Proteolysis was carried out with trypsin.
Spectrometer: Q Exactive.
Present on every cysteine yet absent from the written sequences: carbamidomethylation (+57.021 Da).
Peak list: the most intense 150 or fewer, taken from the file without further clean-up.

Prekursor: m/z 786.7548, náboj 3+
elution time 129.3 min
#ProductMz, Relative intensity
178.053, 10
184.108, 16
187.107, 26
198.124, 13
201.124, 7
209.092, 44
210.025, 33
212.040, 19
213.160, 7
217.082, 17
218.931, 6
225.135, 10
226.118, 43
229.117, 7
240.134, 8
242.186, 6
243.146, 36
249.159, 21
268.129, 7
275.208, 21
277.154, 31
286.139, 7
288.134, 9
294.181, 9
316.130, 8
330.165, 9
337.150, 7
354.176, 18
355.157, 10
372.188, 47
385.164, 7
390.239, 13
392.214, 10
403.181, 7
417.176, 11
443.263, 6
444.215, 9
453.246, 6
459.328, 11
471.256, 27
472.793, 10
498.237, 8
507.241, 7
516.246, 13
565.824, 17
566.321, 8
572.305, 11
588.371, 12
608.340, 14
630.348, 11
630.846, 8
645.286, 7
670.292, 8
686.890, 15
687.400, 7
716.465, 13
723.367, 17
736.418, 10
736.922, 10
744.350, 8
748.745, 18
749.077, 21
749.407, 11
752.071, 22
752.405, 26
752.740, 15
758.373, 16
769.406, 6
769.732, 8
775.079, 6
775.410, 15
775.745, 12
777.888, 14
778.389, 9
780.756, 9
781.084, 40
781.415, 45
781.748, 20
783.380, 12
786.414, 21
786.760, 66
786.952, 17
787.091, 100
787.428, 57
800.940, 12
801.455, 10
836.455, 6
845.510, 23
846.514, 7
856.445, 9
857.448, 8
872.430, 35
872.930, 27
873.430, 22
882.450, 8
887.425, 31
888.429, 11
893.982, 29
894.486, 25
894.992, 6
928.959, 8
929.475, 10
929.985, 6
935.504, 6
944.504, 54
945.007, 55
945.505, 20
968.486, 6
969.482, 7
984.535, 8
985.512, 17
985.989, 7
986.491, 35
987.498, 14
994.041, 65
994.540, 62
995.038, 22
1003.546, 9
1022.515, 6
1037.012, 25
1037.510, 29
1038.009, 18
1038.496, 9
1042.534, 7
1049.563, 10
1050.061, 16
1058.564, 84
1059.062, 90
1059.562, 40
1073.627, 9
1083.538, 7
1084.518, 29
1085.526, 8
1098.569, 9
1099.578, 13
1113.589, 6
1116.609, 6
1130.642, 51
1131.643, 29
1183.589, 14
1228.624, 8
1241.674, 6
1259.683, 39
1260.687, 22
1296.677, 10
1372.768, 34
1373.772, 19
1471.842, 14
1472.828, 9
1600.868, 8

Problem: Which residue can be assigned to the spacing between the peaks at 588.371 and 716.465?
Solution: Here the gap is 128.094, a match for lysine (K) with its residue mass of 128.095.

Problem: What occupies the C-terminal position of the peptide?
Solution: K, lysine.

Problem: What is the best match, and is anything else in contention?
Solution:
1) NKEVTWEVLEGEVEKEALKK (high)

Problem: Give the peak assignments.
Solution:
int. VT: 201.12
int. VL: 213.16
b2-H2O: 225.14
b2-NH3: 226.12
int. EV: 229.12
int. LK: 242.19
b2: 243.15
int. GEV-H2O: 268.13
y2: 275.21
int. GEV: 286.14
int. TW: 288.13
int. WE: 316.13
int. EVT: 330.17
b3-H2O: 354.18
b3-NH3: 355.16
b3: 372.19
int. TWE: 417.18
a4: 443.26
b7 2+: 444.22
b4-H2O: 453.25
y4: 459.33
b4: 471.26
y8 2+: 472.79
int. EVTW: 516.25
y10 2+: 565.82
y10 2+ isotope: 566.32
b5: 572.31
y5: 588.37
y11 2+: 630.35
y11 2+ isotope: 630.85
y12 2+: 686.89
y6: 716.47
y13 2+: 736.42
y13 2+ isotope: 736.92
y19 3+: 748.75
y19 3+ isotope: 749.08
y19 3+ 2nd isotope: 749.41
b6: 758.37
prec-H2O 3+: 780.76
prec-NH3 3+: 781.08
prec-NH3 3+ isotope: 781.42
prec-NH3 3+ 2nd isotope: 781.75
prec 3+: 786.76
prec 3+ isotope: 787.09
prec 3+ 2nd isotope: 787.43
y14 2+: 800.94
y7: 845.51
y7 isotope: 846.51
b7: 887.43
b7 isotope: 888.43
y15 2+: 893.98
y15 2+ isotope: 894.49
y15 2+ 2nd isotope: 894.99
y16-H2O 2+: 935.50
y16 2+: 944.50
y16 2+ isotope: 945.01
y16 2+ 2nd isotope: 945.51
b8-H2O: 968.49
b17 2+: 985.99
b8: 986.49
b8 isotope: 987.50
y17 2+: 994.04
y17 2+ isotope: 994.54
y17 2+ 2nd isotope: 995.04
b18 2+: 1042.53
y18-H2O 2+: 1049.56
y18-NH3 2+: 1050.06
y18 2+: 1058.56
y18 2+ isotope: 1059.06
y18 2+ 2nd isotope: 1059.56
y9: 1073.63
b9: 1099.58
y10: 1130.64
y10 isotope: 1131.64
b10: 1228.62
y11-H2O: 1241.67
y11: 1259.68
y11 isotope: 1260.69
y12: 1372.77
y12 isotope: 1373.77
y13: 1471.84
y14: 1600.87